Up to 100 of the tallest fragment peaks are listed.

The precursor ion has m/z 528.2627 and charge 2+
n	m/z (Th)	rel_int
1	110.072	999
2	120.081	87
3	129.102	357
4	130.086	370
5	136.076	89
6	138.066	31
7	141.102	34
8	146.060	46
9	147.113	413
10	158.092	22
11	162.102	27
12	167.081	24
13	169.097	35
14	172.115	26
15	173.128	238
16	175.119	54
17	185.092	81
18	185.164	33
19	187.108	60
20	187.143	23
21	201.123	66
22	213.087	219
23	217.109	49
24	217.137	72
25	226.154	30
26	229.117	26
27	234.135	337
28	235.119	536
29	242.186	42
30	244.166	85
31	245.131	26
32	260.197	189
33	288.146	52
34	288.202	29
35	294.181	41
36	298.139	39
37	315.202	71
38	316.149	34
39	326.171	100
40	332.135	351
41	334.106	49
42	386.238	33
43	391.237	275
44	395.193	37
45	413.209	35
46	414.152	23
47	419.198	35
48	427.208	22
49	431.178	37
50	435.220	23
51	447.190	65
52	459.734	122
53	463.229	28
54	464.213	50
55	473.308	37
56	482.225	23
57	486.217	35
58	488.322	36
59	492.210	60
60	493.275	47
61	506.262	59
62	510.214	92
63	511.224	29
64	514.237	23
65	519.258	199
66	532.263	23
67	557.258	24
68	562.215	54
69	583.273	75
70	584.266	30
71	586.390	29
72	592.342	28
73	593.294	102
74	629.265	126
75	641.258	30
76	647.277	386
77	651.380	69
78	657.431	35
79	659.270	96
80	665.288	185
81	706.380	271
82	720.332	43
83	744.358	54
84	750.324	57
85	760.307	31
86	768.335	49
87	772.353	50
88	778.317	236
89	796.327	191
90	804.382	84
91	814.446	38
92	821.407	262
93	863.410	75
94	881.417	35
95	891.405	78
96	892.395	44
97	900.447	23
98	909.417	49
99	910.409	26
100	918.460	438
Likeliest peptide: HPDLSDMLK [99%]
Mods: none; Theoretical neutral mass: 1054.5117 Da; Explained intensity: 73%; Observed mass: 1054.511 Da; Order not shown by the fragments: none
Interpreted peaks: imm. H 110.072, b2+ 235.119, y8+ 918.460, y1+ 147.113, b6-H2O+ 647.277, y1-NH3+ 130.086, y1-H2O+ 129.102, b3-H2O+ 332.135, y3+ 391.237, y6+ 706.380, y7+ 821.407, internal LS-CO 173.128, b7-H2O+ 778.317, internal PD 213.087, prec-H2O++ 519.258, b7+ 796.327, y2+ 260.197, b6+ 665.288, y8++ 459.734, y5+ 593.294, internal PDL 326.171, internal PDLSDM 659.270, y7-NH3+ 804.382, internal PD-CO 185.092, b8-H2O+ 891.405, internal ML-CO 217.137, internal LS 201.123, internal LSDM 447.190, y4+ 506.262, y5-H2O++ 288.146, internal SDM 334.106, b2-H2O+ 217.109, a7+ 768.335, b8+ 909.417, y2-H2O+ 242.186, internal DLS-H2O 298.139, internal DLSD 431.178, a8+ 881.417, internal DLS 316.149, b4+ 463.229, internal ML 245.131, internal DL 229.117, y8-H2O+ 900.447

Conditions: Species: Homo sapiens. These are HCD spectra.